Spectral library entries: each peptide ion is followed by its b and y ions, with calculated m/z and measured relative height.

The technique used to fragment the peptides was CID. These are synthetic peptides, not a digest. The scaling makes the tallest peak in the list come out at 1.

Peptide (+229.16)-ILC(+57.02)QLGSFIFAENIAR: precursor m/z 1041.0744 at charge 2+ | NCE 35
343.254|0.48 [b1] 359.240|0.06 [y3]
456.338|0.77 [b2] 467.261|0.03 [y8^2]
473.283|0.48 [y4] 540.795|0.03 [y9^2]
584.311|0.10 [y10^2] 602.326|0.16 [y5]
616.369|0.23 [b3] 669.364|0.06 [y12^2]
673.363|0.26 [y6] 733.394|0.10 [y13^2]
744.428|0.55 [b4] 813.409|0.23 [y14^2]
820.431|0.48 [y7] 857.512|0.52 [b5]
869.951|1.00 [y15^2] 914.533|0.39 [b6]
933.515|0.32 [y8] 1001.565|0.58 [b7]
1080.584|0.19 [y9] 1148.634|0.29 [b8]
1167.616|0.32 [y10] 1224.637|0.71 [y11]
1261.718|0.42 [b9] 1337.721|0.35 [y12]
1408.786|0.19 [b10] 1465.780|0.23 [y13]
1479.823|0.13 [b11] 1608.866|0.19 [b12]
1625.810|0.35 [y14] 1722.909|0.13 [b13]
1738.895|0.26 [y15] 1835.993|0.06 [b14]
1907.030|0.16 [b15]

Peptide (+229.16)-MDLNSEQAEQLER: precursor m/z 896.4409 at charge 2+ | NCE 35
304.162|0.02 [y2] 361.211|0.14 [b1]
417.246|0.04 [y3] 476.238|1.00 [b2]
545.304|0.30 [y4] 589.322|0.15 [b3]
674.347|0.08 [y5] 703.365|0.28 [b4]
745.384|0.13 [y6] 790.397|0.18 [b5]
873.442|0.35 [y7] 919.439|0.35 [b6]
1002.485|0.12 [y8] 1047.498|0.30 [b7]
1089.517|0.24 [y9] 1118.535|0.21 [b8]
1203.560|0.28 [y10] 1247.578|0.45 [b9]
1316.644|0.96 [y11] 1375.636|0.16 [b10]
1431.671|0.26 [y12] 1488.720|0.07 [b11]
1617.763|0.28 [b12]

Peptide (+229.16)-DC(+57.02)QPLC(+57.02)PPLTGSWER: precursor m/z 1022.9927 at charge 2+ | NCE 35
345.197|0.13 [b1] 473.243|0.01 [y8^2]
490.241|0.03 [y3] 505.228|0.14 [b2]
577.273|0.02 [y4] 633.286|0.40 [b3]
634.294|0.14 [y5] 658.327|0.04 [y11^2]
730.339|0.08 [b4] 735.342|0.09 [y6]
843.423|0.28 [b5] 848.426|0.02 [y7]
850.898|0.05 [y14^2] 945.479|0.11 [y8]
1003.454|0.70 [b6] 1042.532|1.00 [y9]
1100.507|0.02 [b7] 1202.562|0.28 [y10]
1310.643|0.06 [b9] 1315.646|0.05 [y11]
1411.691|0.04 [b10] 1412.699|0.66 [y12]
1468.713|0.02 [b11] 1540.758|0.03 [y13]
1555.745|0.01 [b12] 1700.788|0.14 [y14]
1870.867|0.05 [b14]

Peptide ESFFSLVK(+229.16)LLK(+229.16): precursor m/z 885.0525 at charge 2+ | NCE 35
364.150|0.08 [b3] 376.276|0.84 [y1]
489.360|0.45 [y2] 511.219|0.03 [b4]
529.889|0.20 [y5^2] 584.334|0.23 [b8^2]
586.431|0.28 [y6^2] 598.251|0.05 [b5]
602.444|0.60 [y3] 629.947|0.33 [y7^2]
640.876|0.06 [b9^2] 697.418|0.03 [b10^2]
703.481|0.46 [y8^2] 711.335|0.08 [b6]
777.015|0.45 [y9^2] 810.403|0.09 [b7]
820.531|0.61 [y10^2] 959.702|1.00 [y4]
1058.770|0.58 [y5] 1167.661|0.54 [b8]
1171.854|0.22 [y6] 1258.886|0.32 [y7]
1280.745|0.49 [b9] 1393.829|0.58 [b10]
1405.955|0.05 [y8]

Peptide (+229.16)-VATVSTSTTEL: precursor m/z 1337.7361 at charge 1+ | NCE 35
400.276|0.09 [b2] 501.323|0.30 [b3]
600.392|0.45 [b4] 687.424|0.30 [b5]
788.472|0.26 [b6] 837.420|0.01 [y8]
875.504|0.34 [b7] 976.551|0.22 [b8]
1009.505|0.02 [y10] 1077.599|0.27 [b9]
1206.641|1.00 [b10]

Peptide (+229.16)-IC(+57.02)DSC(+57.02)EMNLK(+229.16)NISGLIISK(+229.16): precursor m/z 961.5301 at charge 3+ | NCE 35
343.254|0.07 [b1] 345.242|0.02 [y4^2]
376.276|0.67 [y1] 401.784|0.02 [y5^2]
430.294|0.03 [y6^2] 463.308|0.18 [y2]
473.810|0.08 [y7^2] 503.285|0.03 [b2]
530.352|0.02 [y8^2] 576.392|1.00 [y3]
587.374|0.04 [y9^2] 618.312|0.37 [b3]
689.476|0.38 [y4] 705.344|0.04 [b4]
766.003|0.10 [y10^2] 802.560|0.09 [y5]
822.545|0.04 [y11^2] 855.425|0.23 [b10^2]
859.581|0.16 [y6] 865.375|0.09 [b5]
879.566|0.12 [y12^2] 912.446|0.29 [b11^2]
945.087|0.13 [y13^2] 946.613|0.31 [y7]
968.988|0.03 [b12^2] 994.417|0.04 [b6]
1009.608|0.03 [y14^2] 1012.504|0.15 [b13^2]
1041.015|0.07 [b14^2] 1059.698|0.08 [y8]
1089.623|0.06 [y15^2] 1097.557|0.17 [b15^2]
1125.458|0.05 [b7] 1133.139|0.43 [y16^2]
1154.099|0.23 [b16^2] 1173.740|0.11 [y9]
1190.653|0.05 [y17^2] 1210.641|0.17 [b17^2]
1239.500|0.05 [b8] 1254.157|0.04 [b18^2]
1270.668|0.21 [y18^2] 1352.585|0.04 [b9]
1530.998|0.02 [y10]

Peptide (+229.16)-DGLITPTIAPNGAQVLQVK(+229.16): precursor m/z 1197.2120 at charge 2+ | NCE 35
345.197|0.05 [b1] 376.276|0.10 [y1]
402.219|0.15 [b2] 475.344|0.08 [y2]
515.303|0.43 [b3] 603.403|0.13 [y3]
628.387|0.57 [b4] 641.888|0.02 [y10^2]
677.406|0.01 [y11^2] 716.487|0.20 [y4]
729.434|0.72 [b5] 733.948|0.01 [y12^2]
815.555|0.10 [y5] 826.487|0.03 [b6]
832.998|0.03 [y14^2] 883.522|0.05 [y15^2]
927.535|0.21 [b7] 943.614|0.11 [y6]
996.606|0.06 [y17^2] 1014.651|0.05 [y7]
1040.619|0.48 [b8] 1071.672|0.13 [y8]
1111.656|0.80 [b9] 1185.715|0.02 [y9]
1282.768|1.00 [y10] 1322.752|0.03 [b11]
1353.805|0.77 [y11] 1379.773|0.02 [b12]
1450.810|0.06 [b13] 1466.889|0.11 [y12]
1567.937|0.05 [y13] 1578.869|0.05 [b14]
1664.990|0.88 [y14] 1677.937|0.07 [b15]
1766.037|0.31 [y15] 1791.021|0.07 [b16]
1879.121|0.07 [y16] 1919.080|0.06 [b17]

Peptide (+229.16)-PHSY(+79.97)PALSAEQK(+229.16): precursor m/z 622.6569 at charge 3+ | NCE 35
252.671|0.02 [y2^2] 317.192|0.03 [y3^2]
352.711|0.04 [y4^2] 376.276|1.00 [y1]
396.227|0.05 [y5^2] 397.675|0.04 [b4^2]
446.202|0.06 [b5^2] 452.769|0.17 [y6^2]
464.282|0.07 [b2] 481.720|0.42 [b6^2]
488.287|0.04 [y7^2] 504.334|0.41 [y2]
536.814|0.13 [y8^2] 538.262|0.45 [b7^2]
551.314|0.06 [b3] 581.778|0.16 [b8^2]
617.297|0.02 [b9^2] 633.377|0.31 [y3]
658.328|0.06 [y9^2] 681.818|0.71 [b10^2]
701.844|0.04 [y10^2] 704.414|0.17 [y4]
745.848|0.44 [b11^2] 770.374|0.02 [y11^2]
791.446|0.24 [y5] 794.344|0.11 [b4]
904.530|0.05 [y6] 962.433|0.07 [b6]
1075.517|0.09 [b7] 1362.629|0.01 [b10]

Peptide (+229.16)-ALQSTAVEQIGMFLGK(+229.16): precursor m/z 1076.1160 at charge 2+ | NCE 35
301.207|0.02 [b1] 376.276|0.11 [y1]
414.291|0.15 [b2] 433.297|0.34 [y2]
542.350|0.35 [b3] 546.381|0.29 [y3]
561.831|0.02 [y8^2] 629.382|0.24 [b4]
675.886|0.05 [y10^2] 693.450|0.32 [y4]
711.405|0.01 [y11^2] 730.430|0.28 [b5]
761.929|0.01 [y12^2] 801.467|0.57 [b6]
805.445|0.02 [y13^2] 824.490|0.17 [y5]
881.512|1.00 [y6] 900.535|0.55 [b7]
926.016|0.04 [y15^2] 994.596|0.39 [y7]
1029.578|0.55 [b8] 1122.654|0.28 [y8]
1157.636|0.50 [b9] 1251.697|0.58 [y9]
1270.720|0.47 [b10] 1327.742|0.18 [b11]
1350.765|0.38 [y10] 1421.802|0.21 [y11]
1458.782|0.10 [b12] 1522.850|0.18 [y12]
1605.851|0.14 [b13] 1609.882|0.22 [y13]
1718.935|0.11 [b14] 1737.941|0.08 [y14]
1775.956|0.04 [b15] 1851.025|0.06 [y15]

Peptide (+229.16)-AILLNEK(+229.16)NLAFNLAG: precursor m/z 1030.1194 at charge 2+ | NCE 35
301.207|0.03 [b1] 414.291|0.11 [b2]
527.375|0.13 [b3] 620.905|0.03 [b7^2]
640.460|0.11 [b4] 677.927|0.14 [b8^2]
710.393|0.02 [y11^2] 734.469|0.27 [b9^2]
754.502|0.07 [b5] 769.987|0.65 [b10^2]
823.477|0.02 [y13^2] 843.521|0.29 [b11^2]
880.019|0.04 [y14^2] 883.545|0.23 [b6]
900.543|0.96 [b12^2] 957.085|1.00 [b13^2]
992.603|0.84 [b14^2] 1176.694|0.08 [y9]
1240.803|0.04 [b7] 1305.736|0.04 [y10]
1354.846|0.03 [b8] 1419.779|0.06 [y11]
1467.930|0.02 [b9] 1532.863|0.06 [y12]
1538.967|0.03 [b10] 1645.948|0.04 [y13]
1686.035|0.02 [b11] 1759.031|0.02 [y14]

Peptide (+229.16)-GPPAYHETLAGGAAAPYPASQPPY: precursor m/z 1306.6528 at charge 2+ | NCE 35
376.187|0.11 [y3] 384.244|0.04 [b2]
481.297|0.04 [b3] 504.245|0.01 [y4]
552.334|0.05 [b4] 591.277|0.02 [y5]
662.314|0.01 [y6] 690.859|0.12 [b12^2]
715.398|0.11 [b5] 726.378|0.04 [b13^2]
759.367|0.16 [y7] 761.896|0.21 [b14^2]
797.415|0.26 [b15^2] 845.941|0.01 [b16^2]
852.457|0.10 [b6] 922.430|0.04 [y8]
927.473|0.22 [b17^2] 975.999|0.05 [b18^2]
981.499|0.22 [b7] 1011.518|0.15 [b19^2]
1019.483|0.24 [y9] 1066.508|0.07 [y21^2]
1082.547|0.06 [b8] 1090.520|0.17 [y10]
1115.034|0.02 [y22^2] 1119.063|0.60 [b21^2]
1161.557|0.06 [y11] 1163.561|0.09 [y23^2]
1167.589|0.09 [b22^2] 1195.631|0.13 [b9]
1216.116|0.20 [b23^2] 1266.668|0.43 [b10]
1289.616|0.29 [y13] 1323.689|0.05 [b11]
1346.638|0.05 [y14] 1380.711|0.06 [b12]
1417.675|0.02 [y15] 1451.748|0.27 [b13]
1522.785|0.39 [b14] 1593.822|1.00 [b15]
1690.875|0.01 [b16] 1760.849|0.01 [y18]
1853.938|0.40 [b17] 1897.908|0.04 [y19]
1950.991|0.01 [b18]

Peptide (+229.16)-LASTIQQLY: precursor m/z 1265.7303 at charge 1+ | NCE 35
414.291|0.17 [b2] 501.323|0.21 [b3]
551.282|0.01 [y4] 602.371|0.44 [b4]
715.455|0.58 [b5] 843.514|0.62 [b6]
923.483|0.01 [y8] 971.572|1.00 [b7]
1084.656|0.89 [b8]